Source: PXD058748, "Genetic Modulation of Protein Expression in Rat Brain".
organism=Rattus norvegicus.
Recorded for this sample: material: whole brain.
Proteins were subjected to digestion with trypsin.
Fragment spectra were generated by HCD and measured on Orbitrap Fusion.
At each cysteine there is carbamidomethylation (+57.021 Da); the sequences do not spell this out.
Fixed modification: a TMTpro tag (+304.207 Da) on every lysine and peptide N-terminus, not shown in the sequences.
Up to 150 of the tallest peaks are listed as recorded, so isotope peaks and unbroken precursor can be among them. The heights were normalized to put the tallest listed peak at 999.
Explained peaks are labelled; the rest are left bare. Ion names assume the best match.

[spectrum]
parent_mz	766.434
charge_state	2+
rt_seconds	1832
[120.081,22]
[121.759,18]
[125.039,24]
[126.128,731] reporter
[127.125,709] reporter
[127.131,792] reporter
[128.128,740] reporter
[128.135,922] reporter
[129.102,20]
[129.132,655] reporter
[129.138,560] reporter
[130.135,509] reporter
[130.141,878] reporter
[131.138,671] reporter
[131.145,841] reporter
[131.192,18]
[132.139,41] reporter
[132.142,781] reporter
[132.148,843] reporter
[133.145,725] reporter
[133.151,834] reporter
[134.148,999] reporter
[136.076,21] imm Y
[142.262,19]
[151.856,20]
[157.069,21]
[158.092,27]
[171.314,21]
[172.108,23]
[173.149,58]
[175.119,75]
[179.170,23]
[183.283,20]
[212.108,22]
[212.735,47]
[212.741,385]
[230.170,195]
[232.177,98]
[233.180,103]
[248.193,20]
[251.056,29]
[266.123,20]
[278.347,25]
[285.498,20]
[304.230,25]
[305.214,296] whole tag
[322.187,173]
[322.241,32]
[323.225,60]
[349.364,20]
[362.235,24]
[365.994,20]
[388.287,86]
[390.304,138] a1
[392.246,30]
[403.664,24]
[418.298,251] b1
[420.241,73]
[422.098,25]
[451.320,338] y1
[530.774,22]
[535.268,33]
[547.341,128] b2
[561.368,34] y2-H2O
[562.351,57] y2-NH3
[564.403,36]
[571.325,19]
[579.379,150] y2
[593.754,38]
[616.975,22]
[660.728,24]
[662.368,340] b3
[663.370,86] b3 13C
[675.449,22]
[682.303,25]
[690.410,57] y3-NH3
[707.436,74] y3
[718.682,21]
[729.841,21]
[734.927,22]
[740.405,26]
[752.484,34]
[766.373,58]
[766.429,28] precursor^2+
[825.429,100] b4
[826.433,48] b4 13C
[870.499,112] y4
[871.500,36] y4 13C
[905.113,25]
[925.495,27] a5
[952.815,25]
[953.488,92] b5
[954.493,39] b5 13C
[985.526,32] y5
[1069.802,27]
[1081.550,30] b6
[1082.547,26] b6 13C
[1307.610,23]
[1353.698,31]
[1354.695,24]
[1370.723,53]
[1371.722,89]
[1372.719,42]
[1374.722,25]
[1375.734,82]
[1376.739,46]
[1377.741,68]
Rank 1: LEDYQQK (secure, 99%)
Modifications: only the fixed ones
Explained intensity: 83%
Bond coverage: 6 of 6
Protein: Nucleoporin 160 (Nup160, D3ZBL6)
Observed mass: 1530.853 Da